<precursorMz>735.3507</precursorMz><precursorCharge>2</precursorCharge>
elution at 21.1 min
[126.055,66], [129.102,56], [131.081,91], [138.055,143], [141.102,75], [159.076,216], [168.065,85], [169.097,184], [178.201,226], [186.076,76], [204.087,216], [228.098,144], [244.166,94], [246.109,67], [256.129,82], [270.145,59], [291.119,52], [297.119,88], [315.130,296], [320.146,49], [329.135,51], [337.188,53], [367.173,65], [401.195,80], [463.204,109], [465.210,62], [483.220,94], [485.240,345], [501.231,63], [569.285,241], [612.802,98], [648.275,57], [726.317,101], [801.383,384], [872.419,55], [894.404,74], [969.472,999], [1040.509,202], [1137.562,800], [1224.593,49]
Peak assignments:
244.166: y2
801.383: y7
401.195: y7^2+
872.419: y8
969.472: y9
485.240: y9^2+
1040.509: y10
1137.562: y11
569.285: y11^2+
1224.593: y12
612.802: y12^2+
159.076: b2
246.109: b3
501.231: b6
129.102: y1-H2O
228.098: b3-H2O
315.130: b4-H2O
483.220: b6-H2O
131.081: a2
141.102: int PA-CO
169.097: int PA
256.129: int SPA
337.188: int PAPA
Ranking:
1) SASSPAPAPMAEEPK (confidence 99%)
Formula: C62H100N16O23S
Precursor error: +0.0 ppm
Intensity explained: 75%
Backbone bonds with an ion: 8 of 14
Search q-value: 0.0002
From protein: Uncharacterized protein (LOC112275815, A9SVQ5)
Location: 27-41
Taxon: Physcomitrium patens
Precursor neutral mass: 1468.687 Da

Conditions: Sample species: Physcomitrium patens. Sample details: material: gametophore; extract: endogenous peptides. The spectra come from peptides that were not subjected to protease digestion. The spectra come from Q Exactive HF, and fragmentation was by HCD.